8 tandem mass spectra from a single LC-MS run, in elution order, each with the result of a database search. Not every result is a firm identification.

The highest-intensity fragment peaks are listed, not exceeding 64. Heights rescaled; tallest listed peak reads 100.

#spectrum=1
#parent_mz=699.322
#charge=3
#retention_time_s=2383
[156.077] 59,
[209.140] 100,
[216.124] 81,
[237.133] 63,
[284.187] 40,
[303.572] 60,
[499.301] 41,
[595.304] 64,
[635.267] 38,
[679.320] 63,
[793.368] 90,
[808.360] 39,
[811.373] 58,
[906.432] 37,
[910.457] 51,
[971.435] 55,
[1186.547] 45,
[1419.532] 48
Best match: HVMNLESVNTYEGTHDIH
Match probability: 90%
Also possible: none
Intensity explained: 62%; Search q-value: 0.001; Specificity: one end was not made by the enzyme
Fragment ions:
y1 156.077
a2 209.140
b2 237.133
b5 595.304
y6 679.320
b7-H2O 793.368
y7 808.360
b7 811.373
b8 910.457
y8 971.435

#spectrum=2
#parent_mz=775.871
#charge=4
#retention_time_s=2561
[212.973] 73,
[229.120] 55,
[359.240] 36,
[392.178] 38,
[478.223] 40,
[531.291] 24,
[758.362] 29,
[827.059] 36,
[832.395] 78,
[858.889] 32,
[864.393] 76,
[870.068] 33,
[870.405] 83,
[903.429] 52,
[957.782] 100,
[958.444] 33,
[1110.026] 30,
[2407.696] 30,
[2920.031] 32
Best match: DLYVNPNHQTSLGQERPVDQEM[+15.9949]GDLAR at M+2
Match probability: 55%
Also possible: none
Fragment ions:
b2 229.120
y3 359.240
b3 392.178
y5 531.291
y15++ 858.889
y23+++ 870.068
y23+++ 13C 870.405

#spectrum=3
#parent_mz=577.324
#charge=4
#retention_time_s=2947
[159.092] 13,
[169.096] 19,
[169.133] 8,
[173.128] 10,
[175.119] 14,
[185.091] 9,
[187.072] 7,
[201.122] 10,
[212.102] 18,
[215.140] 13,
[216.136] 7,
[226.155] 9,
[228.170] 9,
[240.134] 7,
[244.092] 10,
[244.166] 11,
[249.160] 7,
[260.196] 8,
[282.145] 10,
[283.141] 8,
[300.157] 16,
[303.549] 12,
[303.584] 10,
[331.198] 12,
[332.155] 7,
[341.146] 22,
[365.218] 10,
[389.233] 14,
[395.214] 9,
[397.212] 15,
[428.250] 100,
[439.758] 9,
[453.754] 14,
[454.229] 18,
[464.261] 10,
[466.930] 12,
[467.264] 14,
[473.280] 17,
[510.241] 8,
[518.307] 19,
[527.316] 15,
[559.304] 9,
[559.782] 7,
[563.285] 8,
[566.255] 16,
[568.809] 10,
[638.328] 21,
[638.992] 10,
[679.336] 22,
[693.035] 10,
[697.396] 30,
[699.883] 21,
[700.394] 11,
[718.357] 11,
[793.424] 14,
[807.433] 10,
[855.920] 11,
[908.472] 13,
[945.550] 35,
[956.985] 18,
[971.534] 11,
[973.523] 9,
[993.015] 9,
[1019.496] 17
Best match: VKLEGHELPNELPAHLVPPSK at M+2
Match probability: 90%
Also possible: none
Intensity explained: 45%; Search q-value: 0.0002
Fragment ions:
y2-H2O 216.136
b2 228.170
PPS internal 282.145
LEG internal 300.157
y3 331.198
PNE internal 341.146
y7++ 389.233
b7++ 397.212
y4 428.250
b8++ 453.754
ELPN internal 454.229
y13+++ 466.930
y13+++ 13C 467.264
y9++ 473.280
PAHLV internal 518.307
b5 527.316
b10++ 559.304
y19+++ 693.035
y13++ 699.883
b7 793.424
y9 945.550
y18-H2O++ 973.523

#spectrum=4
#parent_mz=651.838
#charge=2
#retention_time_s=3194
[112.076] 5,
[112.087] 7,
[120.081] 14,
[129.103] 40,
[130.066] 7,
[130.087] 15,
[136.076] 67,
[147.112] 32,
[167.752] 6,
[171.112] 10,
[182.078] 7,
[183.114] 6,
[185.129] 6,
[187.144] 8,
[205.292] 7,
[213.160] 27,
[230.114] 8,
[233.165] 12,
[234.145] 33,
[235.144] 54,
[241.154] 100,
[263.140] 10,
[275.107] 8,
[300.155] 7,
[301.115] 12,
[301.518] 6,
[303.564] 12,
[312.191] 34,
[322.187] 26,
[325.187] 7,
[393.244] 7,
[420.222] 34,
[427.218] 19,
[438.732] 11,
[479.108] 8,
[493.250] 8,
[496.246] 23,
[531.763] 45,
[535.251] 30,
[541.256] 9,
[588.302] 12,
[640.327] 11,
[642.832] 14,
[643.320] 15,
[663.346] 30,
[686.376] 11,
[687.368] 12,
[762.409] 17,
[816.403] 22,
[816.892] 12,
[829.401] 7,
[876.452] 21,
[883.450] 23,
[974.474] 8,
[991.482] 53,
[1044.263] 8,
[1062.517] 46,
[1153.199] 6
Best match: [+27.9949]-VIADNVKDWSK
Match probability: 90%
Also possible: none
Intensity explained: 64%; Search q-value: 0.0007
Fragment ions:
y1-H2O 129.103
y1-NH3 130.087
y1 147.112
IA internal 185.129
a2 213.160
y2 234.145
b2 241.154
IAD internal 300.155
ADN internal 301.115
b3 312.191
y3 420.222
b4 427.218
y7++ 438.732
y8++ 496.246
y9++ 531.763
y4 535.251
b5 541.256
y10++ 588.302
b6 640.327
precursor-H2O++ 642.832
precursor-NH3++ 643.320
y5 663.346
y6 762.409
y7 876.452
b8 883.450
y8 991.482
y9 1062.517

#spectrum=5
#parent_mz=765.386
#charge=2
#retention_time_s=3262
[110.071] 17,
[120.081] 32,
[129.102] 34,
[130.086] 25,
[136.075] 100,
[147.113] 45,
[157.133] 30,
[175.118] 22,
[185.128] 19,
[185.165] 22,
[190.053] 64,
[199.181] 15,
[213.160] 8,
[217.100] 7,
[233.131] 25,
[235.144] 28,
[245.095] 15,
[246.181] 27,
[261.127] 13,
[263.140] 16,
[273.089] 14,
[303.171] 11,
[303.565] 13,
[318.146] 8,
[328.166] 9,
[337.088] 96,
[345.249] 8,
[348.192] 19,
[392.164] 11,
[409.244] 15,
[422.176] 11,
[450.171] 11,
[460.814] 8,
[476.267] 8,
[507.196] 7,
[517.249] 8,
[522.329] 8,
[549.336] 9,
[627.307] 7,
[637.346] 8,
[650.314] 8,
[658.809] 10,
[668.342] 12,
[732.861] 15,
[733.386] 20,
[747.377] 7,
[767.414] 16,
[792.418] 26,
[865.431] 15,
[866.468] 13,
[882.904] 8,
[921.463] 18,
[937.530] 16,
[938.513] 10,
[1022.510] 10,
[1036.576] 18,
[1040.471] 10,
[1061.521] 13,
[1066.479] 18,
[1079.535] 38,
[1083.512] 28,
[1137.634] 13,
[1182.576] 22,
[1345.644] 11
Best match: LAYVW[+31.9898]NNDIYVK
Match probability: 90%
Also possible: none
Intensity explained: 34%; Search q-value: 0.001
Fragment ions:
y1-H2O 129.102
y1-NH3 130.086
immonium Y 136.075
y1 147.113
a2 157.133
b2 185.128
y2 246.181
b3 348.192
y3 409.244
y4 522.329
y6-H2O 733.386
y8-NH3 1066.479
y8 1083.512
y9 1182.576
y10 1345.644

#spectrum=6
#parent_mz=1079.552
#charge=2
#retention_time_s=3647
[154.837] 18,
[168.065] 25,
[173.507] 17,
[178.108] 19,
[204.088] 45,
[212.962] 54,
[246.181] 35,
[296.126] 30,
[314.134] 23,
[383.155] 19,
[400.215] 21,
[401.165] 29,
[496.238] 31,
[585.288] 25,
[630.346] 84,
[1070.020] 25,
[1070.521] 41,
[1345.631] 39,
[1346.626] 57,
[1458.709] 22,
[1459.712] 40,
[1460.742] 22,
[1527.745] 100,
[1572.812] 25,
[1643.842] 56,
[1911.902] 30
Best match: SPESIALIWERDEPGTEVK at M+2
Match probability: 90%
Also possible: none
Intensity explained: 54%; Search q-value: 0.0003
Fragment ions:
y2 246.181
b3-H2O 296.126
b3 314.134
b4-H2O 383.155
b4 401.165
b5-H2O 496.238
b6 585.288
y6 630.346
precursor-NH3++ 1070.020
precursor-NH3++ 13C 1070.521
y11 1345.631
y11 13C 1346.626
y12 1458.709
y12 13C 1459.712

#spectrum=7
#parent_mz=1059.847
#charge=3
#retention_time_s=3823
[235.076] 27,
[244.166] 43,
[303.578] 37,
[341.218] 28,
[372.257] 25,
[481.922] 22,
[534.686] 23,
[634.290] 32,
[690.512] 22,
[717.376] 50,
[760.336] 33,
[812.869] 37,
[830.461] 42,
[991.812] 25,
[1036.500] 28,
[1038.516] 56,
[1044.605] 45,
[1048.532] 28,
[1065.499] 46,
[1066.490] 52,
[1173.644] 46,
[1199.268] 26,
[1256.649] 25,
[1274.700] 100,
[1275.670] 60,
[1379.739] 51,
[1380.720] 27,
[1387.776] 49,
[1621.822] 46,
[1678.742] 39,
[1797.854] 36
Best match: APGFGGFGSSTVSGGSTTSM[+15.9949]ITETIIETDKPK at M+1
Match probability: 75%
Also possible: AP[+15.9949]GFGGFGSSTVSGGSTTSMITETIIETDKPK at M+1, 15%
The site of the modification is ambiguous.
Fragment ions, assuming the first:
SM[+15.9949] internal 235.076
y2 244.166
y3 372.257
b7 634.290
y6 717.376
b9-H2O 760.336
y7 830.461
y9 1044.605
b12 1065.499
y10 1173.644
y11-H2O 1256.649
y11 1274.700
y12 1387.776
y14 1621.822

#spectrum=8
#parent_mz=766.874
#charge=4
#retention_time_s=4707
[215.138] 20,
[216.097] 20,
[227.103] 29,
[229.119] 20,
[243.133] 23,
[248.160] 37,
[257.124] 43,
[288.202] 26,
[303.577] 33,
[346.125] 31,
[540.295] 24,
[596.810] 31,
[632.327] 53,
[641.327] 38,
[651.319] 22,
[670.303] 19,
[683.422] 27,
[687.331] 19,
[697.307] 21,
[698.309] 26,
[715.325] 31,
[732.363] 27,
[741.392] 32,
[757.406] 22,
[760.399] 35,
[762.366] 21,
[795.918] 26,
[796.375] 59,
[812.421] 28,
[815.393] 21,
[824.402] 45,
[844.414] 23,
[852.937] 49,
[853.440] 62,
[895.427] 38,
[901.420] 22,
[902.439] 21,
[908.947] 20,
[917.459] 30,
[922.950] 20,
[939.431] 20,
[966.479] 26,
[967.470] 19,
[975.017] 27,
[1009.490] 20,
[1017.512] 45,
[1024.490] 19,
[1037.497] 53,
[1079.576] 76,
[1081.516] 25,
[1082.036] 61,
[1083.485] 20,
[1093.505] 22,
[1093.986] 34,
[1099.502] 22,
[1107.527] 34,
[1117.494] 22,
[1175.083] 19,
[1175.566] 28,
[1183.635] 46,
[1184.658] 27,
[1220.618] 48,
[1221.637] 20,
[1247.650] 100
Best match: NAATEDLWESLENASGKPIAAVM[+15.9949]NTWTK at M+1
Match probability: 80%
Also possible: NAATEDLWESLENASGKPIAAVMNTW[+15.9949]TK at M+1, 20%
The site of the modification is ambiguous.
Fragment ions, assuming the first:
ASG internal 216.097
y2 248.160
b3 257.124
TED internal 346.125
a7 687.331
b7-H2O 697.307
b7-NH3 698.309
b7 715.325
y6-CH4SO 732.363
y14++ 760.399
precursor-NH3++++ 762.366
y15++ 795.918
y6 796.375
y16-NH3++ 844.414
y16++ 852.937
y16++ 13C 853.440
y7 895.427
b8 901.420
y17-NH3++ 908.947
y17++ 917.459
y8 966.479
y19++ 1017.512
y9 1037.497
y20++ 1082.036
b10 1117.494
y21++ 1175.083
y11 1247.650

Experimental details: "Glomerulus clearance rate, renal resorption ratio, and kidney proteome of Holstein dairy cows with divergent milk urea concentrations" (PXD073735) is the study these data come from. Sample: Bos taurus. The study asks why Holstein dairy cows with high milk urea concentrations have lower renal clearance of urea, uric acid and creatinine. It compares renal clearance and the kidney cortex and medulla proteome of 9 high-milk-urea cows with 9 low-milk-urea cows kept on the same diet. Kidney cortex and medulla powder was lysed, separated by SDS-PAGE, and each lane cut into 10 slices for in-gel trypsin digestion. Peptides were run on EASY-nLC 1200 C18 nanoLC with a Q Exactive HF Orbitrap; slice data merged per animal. Experimental condition: strain: German Holstein; material: kidney cortex and medulla; medium: total mixed ration, 15% crude protein. The digest was prepared with trypsin. Spectra from Q Exactive HF.